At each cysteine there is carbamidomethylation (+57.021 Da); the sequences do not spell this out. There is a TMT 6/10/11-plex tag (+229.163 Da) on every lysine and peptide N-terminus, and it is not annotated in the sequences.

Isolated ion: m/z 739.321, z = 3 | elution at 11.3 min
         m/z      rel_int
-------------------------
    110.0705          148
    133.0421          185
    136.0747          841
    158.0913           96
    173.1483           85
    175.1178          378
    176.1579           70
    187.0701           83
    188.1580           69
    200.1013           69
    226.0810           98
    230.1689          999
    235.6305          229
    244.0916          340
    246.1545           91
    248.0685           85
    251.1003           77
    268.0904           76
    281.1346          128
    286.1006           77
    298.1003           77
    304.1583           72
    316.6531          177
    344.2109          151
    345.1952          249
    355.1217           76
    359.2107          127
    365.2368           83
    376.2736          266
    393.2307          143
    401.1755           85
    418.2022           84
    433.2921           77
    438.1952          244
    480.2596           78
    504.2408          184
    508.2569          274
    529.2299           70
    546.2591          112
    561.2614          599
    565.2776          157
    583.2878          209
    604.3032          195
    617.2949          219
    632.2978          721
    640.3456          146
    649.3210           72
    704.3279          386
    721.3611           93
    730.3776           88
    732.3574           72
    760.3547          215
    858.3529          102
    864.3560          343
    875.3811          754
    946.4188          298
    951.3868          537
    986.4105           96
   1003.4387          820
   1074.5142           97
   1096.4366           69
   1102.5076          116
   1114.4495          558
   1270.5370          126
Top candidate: NCGAQDAGVYSCSAQNER
Conf.: confident, 99%
Lower-ranked matches: none in contention
PTMs: only the fixed ones | Cleavages seen: 17 of 17 | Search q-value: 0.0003 | Measured neutral mass: 2214.941 Da | Residues whose order the peaks leave open: none
Explained peaks: {"intact tag": 230.17, "immonium Y": 136.07, "b8+": 1003.44, "b6+": 875.38, "b4+": 632.30, "b3+": 561.26, "y9+": 1114.45, "y8+": 951.39, "y6+": 704.33, "y1+": 175.12, "y7+": 864.36, "int(QD)": 244.09, "b7+": 946.42, "y5+": 617.29, "b5+": 760.35, "a4+": 604.30, "immonium C(cam)": 133.04, "b2+": 504.24, "b1+": 344.21, "y11+": 1270.54, "b9+": 1102.51, "y4+": 546.26, "b6-NH3+": 858.35, "a9+": 1074.51, "y1-NH3+": 158.09, "b8-NH3+": 986.41, "y3-NH3+": 401.18, "int(SC)": 248.07, "y3+": 418.20, "int(DA)": 187.07, "int(YS)": 251.10, "y2+": 304.16, "a5+": 732.36, "y4-NH3+": 529.23, "int(AQ)": 200.10, "y9-H2O+": 1096.44}

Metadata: Proteolysis: trypsin. Tandem mass spectra were obtained by HCD.